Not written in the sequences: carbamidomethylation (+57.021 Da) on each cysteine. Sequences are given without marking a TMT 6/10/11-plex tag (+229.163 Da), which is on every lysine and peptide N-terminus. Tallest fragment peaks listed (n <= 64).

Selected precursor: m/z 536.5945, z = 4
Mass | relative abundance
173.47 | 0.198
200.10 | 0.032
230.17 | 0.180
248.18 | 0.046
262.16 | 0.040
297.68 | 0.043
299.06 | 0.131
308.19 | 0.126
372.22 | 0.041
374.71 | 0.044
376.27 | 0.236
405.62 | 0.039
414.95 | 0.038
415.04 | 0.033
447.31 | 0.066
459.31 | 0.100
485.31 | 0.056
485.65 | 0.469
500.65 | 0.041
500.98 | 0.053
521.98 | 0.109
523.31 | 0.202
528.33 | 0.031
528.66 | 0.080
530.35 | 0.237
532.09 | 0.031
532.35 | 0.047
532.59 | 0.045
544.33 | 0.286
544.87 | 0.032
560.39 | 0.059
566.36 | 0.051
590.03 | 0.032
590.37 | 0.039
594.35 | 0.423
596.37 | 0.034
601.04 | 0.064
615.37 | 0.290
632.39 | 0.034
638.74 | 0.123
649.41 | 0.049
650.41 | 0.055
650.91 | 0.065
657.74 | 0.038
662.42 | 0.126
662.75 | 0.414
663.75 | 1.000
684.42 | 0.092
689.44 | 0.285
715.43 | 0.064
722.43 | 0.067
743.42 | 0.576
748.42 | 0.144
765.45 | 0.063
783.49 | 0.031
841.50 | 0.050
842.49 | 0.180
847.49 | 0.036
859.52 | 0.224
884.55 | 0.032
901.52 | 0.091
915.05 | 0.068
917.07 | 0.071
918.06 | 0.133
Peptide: IKGQKPDELAK
ID confidence: 99%
Modifications: only the fixed ones; Elemental formula: C86[13C]16H175N19[15N]4O25; Share of listed intensity explained: 23%; Cleavages seen: 7 of 10; Protein match: arginine--tRNA ligase (CTHT_0039930, G0S8Q1); Taxon: Chaetomium thermophilum; Order not shown by the fragments: G3-K5, P6-D7
Assignments: y1 376.27, y2 447.31, y3 560.39, y4 689.44, y6 901.52, y9(2+) 722.43, y10(3+) 601.04, b5(3+) 414.95, b7(3+) 485.65, b8(3+) 528.66, b9(3+) 566.36, b10(2+) 884.55, b10(3+) 590.03, prec-H2O(4+) 532.09, cleaved tag 230.17, prec-H2O(4+) M+1 532.35, b10(3+) M+1 590.37

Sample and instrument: Species sampled: Thermochaetoides thermophila. Sample details: strain: CGMCC 3.17990; material: mycelium; medium: CCM medium; time: 3 days growth; temperature: 30, 50 and 55 °C mixed in one TMT set; fraction: 14. Cleaved with trypsin. Data were collected with HCD fragmentation on Q Exactive Plus.